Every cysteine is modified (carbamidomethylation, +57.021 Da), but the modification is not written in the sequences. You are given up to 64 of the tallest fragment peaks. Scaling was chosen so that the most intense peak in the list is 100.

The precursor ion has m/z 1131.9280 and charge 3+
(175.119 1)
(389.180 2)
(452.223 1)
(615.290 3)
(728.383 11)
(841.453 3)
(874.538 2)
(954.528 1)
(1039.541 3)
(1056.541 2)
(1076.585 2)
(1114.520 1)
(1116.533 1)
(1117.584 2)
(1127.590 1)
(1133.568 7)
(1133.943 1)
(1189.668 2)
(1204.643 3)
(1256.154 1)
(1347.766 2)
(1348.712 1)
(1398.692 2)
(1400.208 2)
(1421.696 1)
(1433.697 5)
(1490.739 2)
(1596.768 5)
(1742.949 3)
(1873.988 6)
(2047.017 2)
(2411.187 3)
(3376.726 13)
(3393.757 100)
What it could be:
* KVADALTNAVAHVDDMPNALSALSDLHAHKLR (90%)
Modified residues: none | Precursor error: -0.0 ppm | Cleavages seen: 10 of 31 | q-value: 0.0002 | Precursor neutral mass: 3392.762 Da
Annotation: 175.119 (y1); 874.538 (y7); 1076.585 (y9); 1189.668 (y10); 1347.766 (y12); 1398.692 (y26^2+); 1490.739 (y28^2+); 1742.949 (y16); 1873.988 (y17); 2047.017 (b20); 2411.187 (y22); 3393.757 (p)

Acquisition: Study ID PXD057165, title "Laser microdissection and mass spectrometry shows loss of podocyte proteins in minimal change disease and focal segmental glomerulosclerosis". Material from Homo sapiens was analysed. The sample: material: kidney glomeruli (laser-microdissected, FFPE biopsy); clinical group: minimal change disease. The proteins had been digested by trypsin. MS instrument: Q Exactive.